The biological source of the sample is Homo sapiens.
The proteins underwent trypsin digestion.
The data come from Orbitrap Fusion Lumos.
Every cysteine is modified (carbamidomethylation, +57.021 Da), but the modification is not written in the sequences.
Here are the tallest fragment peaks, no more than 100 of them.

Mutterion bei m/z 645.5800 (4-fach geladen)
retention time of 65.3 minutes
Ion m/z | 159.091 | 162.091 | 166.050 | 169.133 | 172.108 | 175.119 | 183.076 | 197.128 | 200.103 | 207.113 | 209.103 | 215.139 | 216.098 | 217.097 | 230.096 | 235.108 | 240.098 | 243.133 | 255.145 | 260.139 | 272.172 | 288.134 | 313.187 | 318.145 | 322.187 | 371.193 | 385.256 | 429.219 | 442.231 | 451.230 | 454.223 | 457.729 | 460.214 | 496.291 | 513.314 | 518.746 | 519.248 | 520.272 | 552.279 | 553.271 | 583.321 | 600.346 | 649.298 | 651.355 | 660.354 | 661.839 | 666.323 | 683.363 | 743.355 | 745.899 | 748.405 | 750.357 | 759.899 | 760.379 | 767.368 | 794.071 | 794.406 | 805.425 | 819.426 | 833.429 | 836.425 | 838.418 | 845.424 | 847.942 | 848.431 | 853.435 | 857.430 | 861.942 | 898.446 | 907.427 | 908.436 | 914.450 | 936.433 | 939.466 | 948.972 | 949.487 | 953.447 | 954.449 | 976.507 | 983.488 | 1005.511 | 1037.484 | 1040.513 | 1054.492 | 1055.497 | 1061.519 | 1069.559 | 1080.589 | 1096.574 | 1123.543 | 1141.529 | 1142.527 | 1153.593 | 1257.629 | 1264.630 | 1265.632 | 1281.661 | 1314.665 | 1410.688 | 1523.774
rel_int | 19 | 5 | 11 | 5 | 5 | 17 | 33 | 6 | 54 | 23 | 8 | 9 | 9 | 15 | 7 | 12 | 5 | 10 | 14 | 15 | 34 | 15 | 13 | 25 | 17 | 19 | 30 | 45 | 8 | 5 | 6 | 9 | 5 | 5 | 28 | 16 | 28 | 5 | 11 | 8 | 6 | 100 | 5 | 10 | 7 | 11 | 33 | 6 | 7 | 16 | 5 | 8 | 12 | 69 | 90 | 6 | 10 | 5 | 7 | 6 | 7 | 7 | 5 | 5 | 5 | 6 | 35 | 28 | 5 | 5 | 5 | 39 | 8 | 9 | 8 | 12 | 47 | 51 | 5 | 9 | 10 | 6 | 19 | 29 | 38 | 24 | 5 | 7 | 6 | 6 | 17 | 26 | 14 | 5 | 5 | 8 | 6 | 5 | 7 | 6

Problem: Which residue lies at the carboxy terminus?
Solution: Arginine (R).

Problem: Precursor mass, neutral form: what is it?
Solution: First m/z − 1.00728, then × 4: 2578.291 Da.

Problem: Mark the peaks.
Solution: {"y1 +R": 175.12, "y2 +P": 272.17, "y3 +L": 385.26, "y4 +Q": 513.31, "y5 +S": 600.35, "y6 +C": 760.38, "y7 +P": 857.43, "y7 2+": 429.22, "y8 +G": 914.45, "y8 2+": 457.73, "y9 +F": 1061.52, "y11 +PV": 1257.63, "y12 +G": 1314.67, "y16 2+": 898.45, "y17 2+ +T": 948.97, "y18 2+ +L": 1005.51, "y21 3+ +LEQ": 794.07, "b2 +AQ": 200.10, "b3 +L": 313.19, "b4 +E": 442.23, "b12 2+": 661.84, "b14 2+ +PV": 759.90, "b15 2+ +F": 833.43, "b16 2+ +G": 861.94, "y2-NH3": 255.15, "y4-NH3": 496.29, "y5-NH3": 583.32, "y6-NH3": 743.36, "b2-NH3": 183.08, "b5-H2O": 552.28, "b16-NH3 2+": 853.44, "a2": 172.11, "internal PV-CO": 169.13, "internal PV": 197.13, "internal LT": 215.14, "internal SQ": 216.10, "internal LE": 243.13, "internal QLE": 371.19, "y21 3+ 13C": 794.41}

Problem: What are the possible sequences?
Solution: {"AQLEQLTTKDHGPVFGPCSQLPR": "99%"}
Likely co-fragmented peptide: FSTWTNTEFR, charge 2, m/z 644.80; its peaks: b2 235.11, y2 322.19, y3 451.23, y5 666.32, y6 767.37, y7 953.45, y8 1054.49, y9 1141.53